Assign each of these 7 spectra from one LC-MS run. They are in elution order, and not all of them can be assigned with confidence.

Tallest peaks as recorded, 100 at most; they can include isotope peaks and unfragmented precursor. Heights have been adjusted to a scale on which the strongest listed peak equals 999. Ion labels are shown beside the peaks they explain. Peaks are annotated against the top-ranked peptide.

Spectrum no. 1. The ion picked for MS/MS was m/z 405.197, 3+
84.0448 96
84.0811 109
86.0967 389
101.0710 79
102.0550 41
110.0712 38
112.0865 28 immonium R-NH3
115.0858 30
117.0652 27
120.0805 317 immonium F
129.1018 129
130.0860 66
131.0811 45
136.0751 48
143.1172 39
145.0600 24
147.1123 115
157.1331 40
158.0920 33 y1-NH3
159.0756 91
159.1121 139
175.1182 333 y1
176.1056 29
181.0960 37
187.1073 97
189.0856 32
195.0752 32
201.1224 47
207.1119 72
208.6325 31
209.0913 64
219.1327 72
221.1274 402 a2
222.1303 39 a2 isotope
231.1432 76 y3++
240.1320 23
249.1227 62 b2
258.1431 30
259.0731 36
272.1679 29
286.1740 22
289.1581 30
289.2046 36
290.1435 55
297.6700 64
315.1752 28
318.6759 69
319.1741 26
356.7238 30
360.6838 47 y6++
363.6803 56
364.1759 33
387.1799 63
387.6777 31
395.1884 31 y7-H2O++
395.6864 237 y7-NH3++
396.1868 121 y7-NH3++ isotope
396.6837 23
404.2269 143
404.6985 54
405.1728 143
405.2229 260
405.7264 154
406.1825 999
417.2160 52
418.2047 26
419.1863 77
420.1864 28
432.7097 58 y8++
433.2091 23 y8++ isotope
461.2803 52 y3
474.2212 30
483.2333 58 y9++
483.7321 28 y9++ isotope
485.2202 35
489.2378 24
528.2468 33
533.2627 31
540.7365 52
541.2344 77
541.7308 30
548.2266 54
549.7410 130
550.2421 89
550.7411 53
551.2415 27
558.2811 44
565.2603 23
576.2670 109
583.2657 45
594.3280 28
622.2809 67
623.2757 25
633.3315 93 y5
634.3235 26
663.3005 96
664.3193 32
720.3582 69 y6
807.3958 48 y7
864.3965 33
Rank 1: TFTGSSGDTK(+57.02)R - medium
Observed mass: 1212.569 Da

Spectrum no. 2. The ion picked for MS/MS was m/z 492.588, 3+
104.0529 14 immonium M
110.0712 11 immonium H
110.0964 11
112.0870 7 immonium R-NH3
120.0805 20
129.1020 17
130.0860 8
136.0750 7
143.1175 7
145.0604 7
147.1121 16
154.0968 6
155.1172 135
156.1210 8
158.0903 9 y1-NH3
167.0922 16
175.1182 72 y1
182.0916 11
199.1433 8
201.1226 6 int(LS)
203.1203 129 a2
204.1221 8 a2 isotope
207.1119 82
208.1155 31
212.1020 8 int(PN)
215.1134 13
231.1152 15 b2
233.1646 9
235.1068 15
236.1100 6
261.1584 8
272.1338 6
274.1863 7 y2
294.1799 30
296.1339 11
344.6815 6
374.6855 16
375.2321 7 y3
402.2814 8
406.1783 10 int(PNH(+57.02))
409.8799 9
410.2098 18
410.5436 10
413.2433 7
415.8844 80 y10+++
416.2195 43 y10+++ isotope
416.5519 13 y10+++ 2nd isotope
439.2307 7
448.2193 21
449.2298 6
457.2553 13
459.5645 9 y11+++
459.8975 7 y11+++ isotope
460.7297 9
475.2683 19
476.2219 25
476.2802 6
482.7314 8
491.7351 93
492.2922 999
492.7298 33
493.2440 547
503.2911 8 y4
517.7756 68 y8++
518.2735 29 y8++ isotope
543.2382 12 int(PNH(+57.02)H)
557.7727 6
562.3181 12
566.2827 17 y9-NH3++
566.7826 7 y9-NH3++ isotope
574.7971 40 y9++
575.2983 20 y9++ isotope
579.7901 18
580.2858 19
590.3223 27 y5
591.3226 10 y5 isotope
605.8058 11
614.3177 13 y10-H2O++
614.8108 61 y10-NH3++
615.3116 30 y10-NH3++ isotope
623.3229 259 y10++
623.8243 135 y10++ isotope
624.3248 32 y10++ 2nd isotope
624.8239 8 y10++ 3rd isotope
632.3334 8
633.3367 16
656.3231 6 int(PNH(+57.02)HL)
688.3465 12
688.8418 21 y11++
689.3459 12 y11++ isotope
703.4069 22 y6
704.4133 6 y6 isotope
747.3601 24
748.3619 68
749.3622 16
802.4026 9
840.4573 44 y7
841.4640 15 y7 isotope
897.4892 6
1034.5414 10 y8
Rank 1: VMPNH(+57.02)HLSQTVR - medium / VMPNHH(+57.02)LSQTVR - very low
The site of the modification is ambiguous.
Observed mass: 1474.742 Da

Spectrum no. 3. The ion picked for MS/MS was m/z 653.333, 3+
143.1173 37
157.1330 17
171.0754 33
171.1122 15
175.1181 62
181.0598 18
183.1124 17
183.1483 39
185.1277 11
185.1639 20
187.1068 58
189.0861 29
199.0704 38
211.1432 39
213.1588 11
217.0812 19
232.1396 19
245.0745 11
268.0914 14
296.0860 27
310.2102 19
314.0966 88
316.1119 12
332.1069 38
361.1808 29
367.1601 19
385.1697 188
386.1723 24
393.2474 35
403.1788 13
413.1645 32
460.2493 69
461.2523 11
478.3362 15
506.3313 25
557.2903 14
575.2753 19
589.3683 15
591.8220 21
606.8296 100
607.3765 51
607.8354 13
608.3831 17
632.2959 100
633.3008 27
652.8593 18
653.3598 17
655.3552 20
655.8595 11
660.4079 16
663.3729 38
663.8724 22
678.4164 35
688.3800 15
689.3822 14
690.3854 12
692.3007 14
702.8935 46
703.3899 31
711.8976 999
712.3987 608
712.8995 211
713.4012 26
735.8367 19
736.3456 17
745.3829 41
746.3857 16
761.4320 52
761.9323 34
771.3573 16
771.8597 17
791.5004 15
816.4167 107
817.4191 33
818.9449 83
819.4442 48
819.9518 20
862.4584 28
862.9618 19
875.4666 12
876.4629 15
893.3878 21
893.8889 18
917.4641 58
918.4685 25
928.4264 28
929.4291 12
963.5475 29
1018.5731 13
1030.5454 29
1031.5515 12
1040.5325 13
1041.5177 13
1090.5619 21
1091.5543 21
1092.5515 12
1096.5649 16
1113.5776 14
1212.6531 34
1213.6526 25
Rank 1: none found
Observed mass: 1956.977 Da

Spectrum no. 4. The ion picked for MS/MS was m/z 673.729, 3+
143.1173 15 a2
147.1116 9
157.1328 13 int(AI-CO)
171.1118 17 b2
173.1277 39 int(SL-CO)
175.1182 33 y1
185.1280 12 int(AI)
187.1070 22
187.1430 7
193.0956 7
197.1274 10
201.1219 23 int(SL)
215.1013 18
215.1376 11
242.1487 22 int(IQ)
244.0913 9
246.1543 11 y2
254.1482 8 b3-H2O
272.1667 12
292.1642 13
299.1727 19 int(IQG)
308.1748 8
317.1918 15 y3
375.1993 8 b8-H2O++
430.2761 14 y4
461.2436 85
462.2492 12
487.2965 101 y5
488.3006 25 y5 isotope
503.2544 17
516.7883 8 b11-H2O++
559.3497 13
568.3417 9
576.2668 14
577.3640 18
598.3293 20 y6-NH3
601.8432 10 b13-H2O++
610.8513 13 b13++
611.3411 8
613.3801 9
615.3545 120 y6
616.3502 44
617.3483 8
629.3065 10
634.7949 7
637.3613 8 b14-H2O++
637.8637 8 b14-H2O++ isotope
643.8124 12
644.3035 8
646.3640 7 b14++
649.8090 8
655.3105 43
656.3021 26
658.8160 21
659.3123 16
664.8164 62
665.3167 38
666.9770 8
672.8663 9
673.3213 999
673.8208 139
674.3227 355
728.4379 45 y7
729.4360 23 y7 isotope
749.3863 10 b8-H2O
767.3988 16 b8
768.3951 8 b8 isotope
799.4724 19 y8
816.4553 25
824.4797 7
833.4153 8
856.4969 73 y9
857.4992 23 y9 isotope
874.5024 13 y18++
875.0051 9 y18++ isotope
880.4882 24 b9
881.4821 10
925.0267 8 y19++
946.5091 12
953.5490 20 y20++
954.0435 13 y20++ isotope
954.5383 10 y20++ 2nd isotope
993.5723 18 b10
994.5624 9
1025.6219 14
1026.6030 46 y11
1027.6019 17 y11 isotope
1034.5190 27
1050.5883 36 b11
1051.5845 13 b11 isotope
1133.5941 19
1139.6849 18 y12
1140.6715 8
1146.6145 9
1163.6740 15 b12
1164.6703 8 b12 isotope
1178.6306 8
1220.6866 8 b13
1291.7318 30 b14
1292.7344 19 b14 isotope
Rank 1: LGTTSLGHIIGIGAIQGLAAR - high
Calculated monoisotopic mass: 2018.1637 Da
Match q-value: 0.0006
Observed mass: 2018.165 Da
Order not shown by the fragments: T4-H8

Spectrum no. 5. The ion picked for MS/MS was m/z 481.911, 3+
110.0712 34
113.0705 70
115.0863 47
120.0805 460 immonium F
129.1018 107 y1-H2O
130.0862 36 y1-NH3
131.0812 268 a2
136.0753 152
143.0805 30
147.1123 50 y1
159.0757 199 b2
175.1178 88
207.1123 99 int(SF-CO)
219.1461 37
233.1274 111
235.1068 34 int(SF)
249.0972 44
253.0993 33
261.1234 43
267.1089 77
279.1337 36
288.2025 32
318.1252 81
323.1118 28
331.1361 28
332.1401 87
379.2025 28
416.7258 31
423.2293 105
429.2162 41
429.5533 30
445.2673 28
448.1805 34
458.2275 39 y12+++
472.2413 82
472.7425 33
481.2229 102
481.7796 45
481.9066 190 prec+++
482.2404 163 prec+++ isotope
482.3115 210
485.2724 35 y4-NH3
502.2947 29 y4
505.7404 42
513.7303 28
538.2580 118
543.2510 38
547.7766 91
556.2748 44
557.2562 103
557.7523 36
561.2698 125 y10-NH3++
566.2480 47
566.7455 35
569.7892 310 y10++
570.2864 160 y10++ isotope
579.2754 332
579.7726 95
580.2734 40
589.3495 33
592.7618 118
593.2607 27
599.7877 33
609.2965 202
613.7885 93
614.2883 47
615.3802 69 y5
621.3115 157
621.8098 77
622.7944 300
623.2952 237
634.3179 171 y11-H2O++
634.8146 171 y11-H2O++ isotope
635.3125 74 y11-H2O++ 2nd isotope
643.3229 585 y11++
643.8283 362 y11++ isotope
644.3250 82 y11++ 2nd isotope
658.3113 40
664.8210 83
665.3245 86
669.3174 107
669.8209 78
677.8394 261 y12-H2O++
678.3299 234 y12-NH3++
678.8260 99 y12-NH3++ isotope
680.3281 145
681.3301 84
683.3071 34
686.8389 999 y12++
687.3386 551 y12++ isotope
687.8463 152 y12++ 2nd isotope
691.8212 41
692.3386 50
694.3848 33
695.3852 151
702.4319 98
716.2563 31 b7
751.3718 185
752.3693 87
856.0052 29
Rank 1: ASFTAEALLQNLK, carrying a potassium ion in place of a proton (+37.956 Da) at an undetermined site - fairly high
Observed mass: 1442.711 Da

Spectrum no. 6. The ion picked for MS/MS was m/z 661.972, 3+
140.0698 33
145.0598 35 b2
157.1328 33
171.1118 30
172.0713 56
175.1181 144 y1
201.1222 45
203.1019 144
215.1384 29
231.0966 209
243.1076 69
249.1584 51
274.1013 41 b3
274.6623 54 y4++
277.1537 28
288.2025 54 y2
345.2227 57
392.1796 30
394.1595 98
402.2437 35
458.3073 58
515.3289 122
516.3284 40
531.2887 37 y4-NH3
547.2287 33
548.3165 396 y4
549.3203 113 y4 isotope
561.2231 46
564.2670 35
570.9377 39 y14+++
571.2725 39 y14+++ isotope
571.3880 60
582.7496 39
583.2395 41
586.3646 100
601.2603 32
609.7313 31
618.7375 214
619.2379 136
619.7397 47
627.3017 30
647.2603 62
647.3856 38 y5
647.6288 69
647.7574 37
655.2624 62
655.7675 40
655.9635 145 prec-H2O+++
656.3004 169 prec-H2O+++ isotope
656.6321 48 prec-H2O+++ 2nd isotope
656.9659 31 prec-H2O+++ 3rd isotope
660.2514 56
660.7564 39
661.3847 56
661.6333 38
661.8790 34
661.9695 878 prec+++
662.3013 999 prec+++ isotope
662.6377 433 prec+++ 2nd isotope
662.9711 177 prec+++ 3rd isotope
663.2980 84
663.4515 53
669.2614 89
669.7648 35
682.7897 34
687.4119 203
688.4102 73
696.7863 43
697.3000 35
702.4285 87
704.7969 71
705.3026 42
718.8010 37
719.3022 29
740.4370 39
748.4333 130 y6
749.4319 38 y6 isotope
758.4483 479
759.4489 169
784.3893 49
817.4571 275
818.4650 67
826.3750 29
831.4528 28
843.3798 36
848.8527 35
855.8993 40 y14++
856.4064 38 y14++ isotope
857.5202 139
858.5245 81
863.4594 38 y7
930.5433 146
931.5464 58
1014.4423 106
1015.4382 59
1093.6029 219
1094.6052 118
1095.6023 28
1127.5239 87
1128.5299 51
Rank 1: SGEYLEVFGTDTVPYLR and a calcium ion in place of two protons (+37.947 Da), position not fixed by the fragments - fairly high
Observed mass: 1982.894 Da

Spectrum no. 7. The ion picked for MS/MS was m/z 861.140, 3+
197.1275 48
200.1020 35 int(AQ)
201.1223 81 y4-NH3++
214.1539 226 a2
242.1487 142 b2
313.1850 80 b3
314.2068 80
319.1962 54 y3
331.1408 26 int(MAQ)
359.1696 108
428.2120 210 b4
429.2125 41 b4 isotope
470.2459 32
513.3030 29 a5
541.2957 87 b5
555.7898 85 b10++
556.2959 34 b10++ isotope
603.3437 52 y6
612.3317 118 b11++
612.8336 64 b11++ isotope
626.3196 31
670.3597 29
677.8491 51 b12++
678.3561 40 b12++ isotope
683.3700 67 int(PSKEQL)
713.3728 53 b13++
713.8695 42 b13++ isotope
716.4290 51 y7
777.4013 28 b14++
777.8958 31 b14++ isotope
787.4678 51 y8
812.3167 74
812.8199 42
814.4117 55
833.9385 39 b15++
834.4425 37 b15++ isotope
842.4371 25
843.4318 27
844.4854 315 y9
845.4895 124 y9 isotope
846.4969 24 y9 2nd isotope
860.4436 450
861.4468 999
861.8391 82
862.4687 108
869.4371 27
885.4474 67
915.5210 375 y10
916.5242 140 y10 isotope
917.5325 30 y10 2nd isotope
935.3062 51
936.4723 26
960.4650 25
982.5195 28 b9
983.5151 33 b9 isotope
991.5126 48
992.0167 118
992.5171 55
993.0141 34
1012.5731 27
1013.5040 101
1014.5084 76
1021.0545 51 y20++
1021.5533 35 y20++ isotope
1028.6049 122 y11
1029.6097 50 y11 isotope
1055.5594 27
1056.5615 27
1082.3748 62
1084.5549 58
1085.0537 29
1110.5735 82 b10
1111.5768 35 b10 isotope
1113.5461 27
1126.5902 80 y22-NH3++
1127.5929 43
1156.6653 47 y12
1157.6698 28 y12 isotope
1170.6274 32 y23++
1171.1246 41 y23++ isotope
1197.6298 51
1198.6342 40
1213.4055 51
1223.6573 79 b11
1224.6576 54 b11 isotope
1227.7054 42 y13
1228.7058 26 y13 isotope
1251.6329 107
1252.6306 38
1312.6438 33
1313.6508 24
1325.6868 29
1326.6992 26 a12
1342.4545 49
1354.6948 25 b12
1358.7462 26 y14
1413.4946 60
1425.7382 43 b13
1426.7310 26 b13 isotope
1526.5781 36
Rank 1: (+57.02)-AIADLPSKEQLMAQIAGAINAVATK - low
Observed mass: 2580.398 Da

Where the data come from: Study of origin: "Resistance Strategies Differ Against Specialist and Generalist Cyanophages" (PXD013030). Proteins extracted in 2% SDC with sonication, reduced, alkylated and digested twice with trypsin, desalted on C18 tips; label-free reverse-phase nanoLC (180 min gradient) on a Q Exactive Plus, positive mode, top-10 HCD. Proteolytic enzyme: trypsin. Fragmentation technique: HCD.